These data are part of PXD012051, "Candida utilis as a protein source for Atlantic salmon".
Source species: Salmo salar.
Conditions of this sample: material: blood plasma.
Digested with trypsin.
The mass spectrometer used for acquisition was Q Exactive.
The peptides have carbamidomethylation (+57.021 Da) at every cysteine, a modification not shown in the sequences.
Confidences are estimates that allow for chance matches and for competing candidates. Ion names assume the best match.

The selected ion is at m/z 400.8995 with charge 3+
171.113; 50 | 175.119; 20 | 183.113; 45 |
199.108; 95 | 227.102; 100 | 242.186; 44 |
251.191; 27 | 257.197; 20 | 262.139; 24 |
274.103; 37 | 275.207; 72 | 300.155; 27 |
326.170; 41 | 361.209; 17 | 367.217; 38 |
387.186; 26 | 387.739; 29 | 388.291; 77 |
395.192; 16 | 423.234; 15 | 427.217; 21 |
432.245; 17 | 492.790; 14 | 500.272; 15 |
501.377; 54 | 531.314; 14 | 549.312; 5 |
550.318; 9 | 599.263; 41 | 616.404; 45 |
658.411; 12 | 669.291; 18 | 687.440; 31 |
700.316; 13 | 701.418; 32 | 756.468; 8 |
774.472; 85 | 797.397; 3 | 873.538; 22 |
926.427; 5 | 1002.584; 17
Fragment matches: y2 = 275.207, y3 = 388.291, y4 = 501.377, y4++ = 251.191, y5 = 616.404, y6 = 687.440, y7 = 774.472, y7++ = 387.739, y8 = 873.538, y9 = 1002.584, y10++ = 550.318, y10+++ = 367.217, b2 = 199.108, b4 = 427.217, b7 = 700.316, y2-H2O = 257.197, y7-H2O = 756.468, y9-H2O++ = 492.790, a2 = 171.113, a3 = 300.155, internal PE = 227.102, internal LK = 242.186, internal SAD = 274.103, internal PEV = 326.170, internal EVSA = 387.186, internal PEVSAD = 599.263
Interpretation: TPEVSADLLKK
Assignment confidence: 99%
Modifications: none | Elemental formula: C53H93N13O18 | Calculated mass: 1199.6762 Da | Matched intensity: 80% | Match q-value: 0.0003 | Protein's organism: Salmo salar | Stretches of unproven order: none